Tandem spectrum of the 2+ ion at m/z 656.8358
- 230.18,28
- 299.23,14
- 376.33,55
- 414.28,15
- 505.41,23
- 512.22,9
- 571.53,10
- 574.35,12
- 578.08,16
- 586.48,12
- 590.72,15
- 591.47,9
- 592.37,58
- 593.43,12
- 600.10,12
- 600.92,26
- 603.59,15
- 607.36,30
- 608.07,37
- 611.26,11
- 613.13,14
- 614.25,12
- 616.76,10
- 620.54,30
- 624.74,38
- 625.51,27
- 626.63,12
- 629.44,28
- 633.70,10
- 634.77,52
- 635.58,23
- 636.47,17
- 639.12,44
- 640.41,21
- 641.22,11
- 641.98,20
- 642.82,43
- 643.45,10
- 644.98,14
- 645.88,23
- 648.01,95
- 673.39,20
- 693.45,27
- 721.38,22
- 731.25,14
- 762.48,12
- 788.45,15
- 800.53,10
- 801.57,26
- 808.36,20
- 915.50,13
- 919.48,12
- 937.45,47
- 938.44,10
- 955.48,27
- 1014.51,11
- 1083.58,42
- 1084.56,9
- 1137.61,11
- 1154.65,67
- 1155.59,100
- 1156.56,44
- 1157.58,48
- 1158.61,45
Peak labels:
648.01 → p-H2O 2+
376.33 → y1
937.45 → b6
505.41 → y2
808.36 → b5
919.48 → b6-H2O or y6-NH3
762.48 → y4
938.44 → b6 isotope
Top candidate: [+229.1629]-M[+15.9949]SSPC[+57.0215]EK[+229.1629]
Probability correct: 90%
Mods: a TMT 6/10/11-plex tag on the N-terminus, oxidation on M1, carbamidomethylation on C5 and a TMT 6/10/11-plex tag on K7 | Monoisotopic mass: 1311.6569 Da | Explained intensity: 17% | Bond coverage: 3 of 6 | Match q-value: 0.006 | Protein's organism: Mus musculus | Measured neutral mass: 1311.657 Da | Residues whose order the peaks leave open: M1-S3, P4-C5

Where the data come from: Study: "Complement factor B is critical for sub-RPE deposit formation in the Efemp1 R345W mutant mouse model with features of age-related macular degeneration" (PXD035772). Origin (species): Mus musculus. The digesting enzyme was trypsin. MS instrument: Orbitrap Fusion Lumos | fragmentation: CID. Fragment masses are of low resolution, good to about 0.5 m/z.